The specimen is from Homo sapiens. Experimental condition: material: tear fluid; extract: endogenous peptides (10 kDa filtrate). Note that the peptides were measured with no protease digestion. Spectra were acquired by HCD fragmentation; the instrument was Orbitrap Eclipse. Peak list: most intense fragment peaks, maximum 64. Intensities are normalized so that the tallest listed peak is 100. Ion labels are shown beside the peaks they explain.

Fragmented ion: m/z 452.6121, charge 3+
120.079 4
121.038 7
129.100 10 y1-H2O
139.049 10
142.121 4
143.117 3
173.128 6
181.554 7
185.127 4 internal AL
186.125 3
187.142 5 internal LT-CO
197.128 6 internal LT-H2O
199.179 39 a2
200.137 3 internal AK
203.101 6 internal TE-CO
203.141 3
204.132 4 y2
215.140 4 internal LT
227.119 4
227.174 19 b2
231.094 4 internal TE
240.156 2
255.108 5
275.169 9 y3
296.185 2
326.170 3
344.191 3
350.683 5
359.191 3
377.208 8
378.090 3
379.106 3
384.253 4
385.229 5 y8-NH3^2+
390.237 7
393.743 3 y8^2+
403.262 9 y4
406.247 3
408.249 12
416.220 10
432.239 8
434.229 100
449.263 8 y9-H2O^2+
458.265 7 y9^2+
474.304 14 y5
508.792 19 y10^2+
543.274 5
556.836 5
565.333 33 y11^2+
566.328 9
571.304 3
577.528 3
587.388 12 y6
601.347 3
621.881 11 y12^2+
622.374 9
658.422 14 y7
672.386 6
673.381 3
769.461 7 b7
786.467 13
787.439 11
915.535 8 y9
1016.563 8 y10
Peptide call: ILLTEQALAKAGK
Probability correct: 99%
Elemental formula: C61H110N16O18 | Monoisotopic mass: 1354.8184 Da | Cleavages seen: 11 of 12 | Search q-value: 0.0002 | Protein: Extracellular glycoprotein lacritin (LACRT, Q9GZZ8) | Protein positions: 92-104 | Species: Homo sapiens | Precursor neutral mass: 1354.814 Da